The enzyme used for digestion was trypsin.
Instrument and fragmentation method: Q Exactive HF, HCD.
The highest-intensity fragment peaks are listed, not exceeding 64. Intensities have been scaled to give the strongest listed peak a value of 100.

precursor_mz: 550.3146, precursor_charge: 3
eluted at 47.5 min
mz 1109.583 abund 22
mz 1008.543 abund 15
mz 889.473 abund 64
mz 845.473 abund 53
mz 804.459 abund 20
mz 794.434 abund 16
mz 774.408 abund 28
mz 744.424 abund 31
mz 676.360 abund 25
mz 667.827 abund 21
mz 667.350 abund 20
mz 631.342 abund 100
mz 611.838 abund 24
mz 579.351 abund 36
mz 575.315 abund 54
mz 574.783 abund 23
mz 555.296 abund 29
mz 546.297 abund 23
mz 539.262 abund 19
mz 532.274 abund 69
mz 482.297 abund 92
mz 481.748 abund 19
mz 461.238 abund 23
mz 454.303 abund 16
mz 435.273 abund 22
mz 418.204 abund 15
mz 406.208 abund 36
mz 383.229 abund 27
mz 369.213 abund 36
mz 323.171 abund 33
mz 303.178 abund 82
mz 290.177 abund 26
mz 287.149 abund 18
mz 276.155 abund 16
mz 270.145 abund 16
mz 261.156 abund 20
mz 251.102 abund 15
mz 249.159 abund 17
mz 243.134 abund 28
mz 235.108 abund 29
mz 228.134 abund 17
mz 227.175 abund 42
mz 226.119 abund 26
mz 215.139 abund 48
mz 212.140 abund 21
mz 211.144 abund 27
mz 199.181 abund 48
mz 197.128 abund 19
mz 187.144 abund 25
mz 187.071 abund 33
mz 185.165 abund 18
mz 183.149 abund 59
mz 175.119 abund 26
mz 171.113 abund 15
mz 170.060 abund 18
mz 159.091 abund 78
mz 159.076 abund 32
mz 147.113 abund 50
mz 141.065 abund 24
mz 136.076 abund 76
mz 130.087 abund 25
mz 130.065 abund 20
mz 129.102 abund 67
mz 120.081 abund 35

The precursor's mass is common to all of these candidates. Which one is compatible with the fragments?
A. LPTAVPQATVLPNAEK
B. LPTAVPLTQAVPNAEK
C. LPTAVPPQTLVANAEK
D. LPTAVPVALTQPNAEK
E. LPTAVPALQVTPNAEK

C

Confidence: firm, 99%
Labelled peaks: {"y1-H2O": 129.102, "y1-NH3": 130.087, "y1": 147.113, "a2": 183.149, "b2": 211.144, "internal-PTA": 270.145, "y2": 276.155, "internal-PPQ": 323.171, "internal-PTAV": 369.213, "b4": 383.229, "a5": 454.303, "y4": 461.238, "b5": 482.297, "y5": 532.274, "y11-H2O 2+": 575.315, "b6": 579.351, "y6": 631.342, "y7": 744.424, "b8": 804.459, "y8": 845.473}